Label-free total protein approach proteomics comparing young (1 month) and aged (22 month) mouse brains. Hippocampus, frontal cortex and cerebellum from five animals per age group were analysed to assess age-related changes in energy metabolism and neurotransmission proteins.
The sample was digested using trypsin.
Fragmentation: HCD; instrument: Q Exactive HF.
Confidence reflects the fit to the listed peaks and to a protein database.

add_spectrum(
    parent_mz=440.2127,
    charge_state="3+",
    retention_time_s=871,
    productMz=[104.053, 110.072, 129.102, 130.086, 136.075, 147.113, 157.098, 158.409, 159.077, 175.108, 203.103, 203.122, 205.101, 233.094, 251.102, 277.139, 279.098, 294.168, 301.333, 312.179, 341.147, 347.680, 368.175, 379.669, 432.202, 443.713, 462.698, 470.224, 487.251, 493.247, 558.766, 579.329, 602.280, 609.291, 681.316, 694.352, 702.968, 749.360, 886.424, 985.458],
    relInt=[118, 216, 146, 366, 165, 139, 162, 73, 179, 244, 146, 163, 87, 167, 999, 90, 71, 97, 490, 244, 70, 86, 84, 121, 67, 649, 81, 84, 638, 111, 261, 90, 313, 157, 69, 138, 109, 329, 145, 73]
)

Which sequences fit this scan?
TTMVHGERMEK (99%)

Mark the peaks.
y7^2+ 443.713
y1-NH3 130.086
y6 749.360
y9^2+ 558.766
a2 175.108
imm(H) 110.072
y10^2+ 609.291
y1-H2O 129.102
b2 203.103
y7 886.424
y1 147.113
imm(M) 104.053
y8^2+ 493.247
int. MVH 368.175

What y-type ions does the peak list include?
y1, y6, y7, y8, y9 and y10.

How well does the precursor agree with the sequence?
Since the calculated m/z is 440.2129, the error works out to -0.5 ppm.